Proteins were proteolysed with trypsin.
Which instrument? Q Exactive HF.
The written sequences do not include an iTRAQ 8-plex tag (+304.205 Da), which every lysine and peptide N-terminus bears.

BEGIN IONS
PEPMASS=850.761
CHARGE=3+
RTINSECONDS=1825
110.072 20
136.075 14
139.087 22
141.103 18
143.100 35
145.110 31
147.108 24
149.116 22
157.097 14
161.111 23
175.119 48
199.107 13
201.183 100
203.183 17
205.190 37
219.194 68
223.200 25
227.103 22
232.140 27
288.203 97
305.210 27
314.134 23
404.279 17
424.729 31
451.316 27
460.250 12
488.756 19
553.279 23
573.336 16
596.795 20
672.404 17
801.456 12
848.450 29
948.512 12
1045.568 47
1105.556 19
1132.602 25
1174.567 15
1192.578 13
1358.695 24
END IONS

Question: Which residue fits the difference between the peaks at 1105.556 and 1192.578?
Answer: Here the gap is 87.022, a match for serine (S) with its residue mass of 87.032.

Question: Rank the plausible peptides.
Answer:
- RGGSADQESPESPFEVLGDLR (confident, 99%)

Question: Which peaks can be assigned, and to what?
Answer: 175.119 [y1], 288.203 [y2], 460.250 [y4], 573.336 [y5], 672.404 [y6], 801.456 [y7], 948.512 [y8], 1045.568 [y9], 1132.602 [y10], 1358.695 [y12], 848.450 [b6], 424.729 [b6++], 488.756 [b7++], 1105.556 [b8], 553.279 [b8++], 1192.578 [b9], 596.795 [b9++], 1174.567 [b9-H2O], 199.107 [int PE-CO], 227.103 [int PE], 314.134 [int ESP], 305.210 [tag ion]

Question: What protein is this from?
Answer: Reticulon (A0A3Q1GEH3), residues 16 to 36; it is shared, with other genes numbering 1.

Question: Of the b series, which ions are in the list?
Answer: b6, b7, b8 and b9.

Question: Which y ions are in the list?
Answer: y1, y2, y4, y5, y6, y7, y8, y9, y10 and y12.